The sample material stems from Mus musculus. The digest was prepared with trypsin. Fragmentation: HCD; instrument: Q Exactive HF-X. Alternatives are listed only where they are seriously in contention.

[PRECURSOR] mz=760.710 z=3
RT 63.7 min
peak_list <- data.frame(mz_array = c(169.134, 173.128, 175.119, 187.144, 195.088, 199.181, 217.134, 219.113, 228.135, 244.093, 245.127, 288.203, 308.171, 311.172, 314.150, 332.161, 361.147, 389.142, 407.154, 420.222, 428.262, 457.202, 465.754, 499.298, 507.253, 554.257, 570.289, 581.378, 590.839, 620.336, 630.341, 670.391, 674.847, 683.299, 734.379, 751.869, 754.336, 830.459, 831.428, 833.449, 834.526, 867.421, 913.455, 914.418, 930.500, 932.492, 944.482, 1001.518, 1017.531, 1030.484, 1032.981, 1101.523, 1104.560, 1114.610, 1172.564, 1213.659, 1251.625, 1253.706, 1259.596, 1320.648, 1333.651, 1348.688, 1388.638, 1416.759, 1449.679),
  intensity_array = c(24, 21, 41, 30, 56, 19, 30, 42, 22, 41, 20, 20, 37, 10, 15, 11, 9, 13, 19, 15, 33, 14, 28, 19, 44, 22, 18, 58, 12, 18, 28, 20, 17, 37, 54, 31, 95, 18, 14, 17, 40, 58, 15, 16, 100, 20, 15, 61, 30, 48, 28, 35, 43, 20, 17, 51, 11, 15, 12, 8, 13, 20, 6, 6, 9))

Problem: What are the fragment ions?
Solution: 175.12 y1 +R, 420.22 y4 +TSG, 507.25 y5 +S, 620.34 y6 +L, 734.38 y7 +N, 833.45 y8 +V, 930.50 y9 +P, 465.75 y9++, 1017.53 y10 +S, 1104.56 y11 +S, 1251.63 y12 +F, 1348.69 y13 +P, 674.85 y13++, 228.14 b2 +IN, 570.29 b5 +ENV, 245.13 y5-H2O++, 914.42 b9-H2O, 311.17 int. PVN, 314.15 int. PFS-H2O, 332.16 int. PFS, 457.20 int. NENV

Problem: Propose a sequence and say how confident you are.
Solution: {"INENVSSSTPFSSPVNLSTSGR": "almost certain, 99%"}
Likely interfering peptide: ENYLGNSLMAPVGR, 2+, precursor 760.88. Ions: 244.09 b2, 407.15 b3, 428.26 y4, 499.30 y5, 630.34 y6, 830.46 y8, 1001.52 y10, 1114.61 y11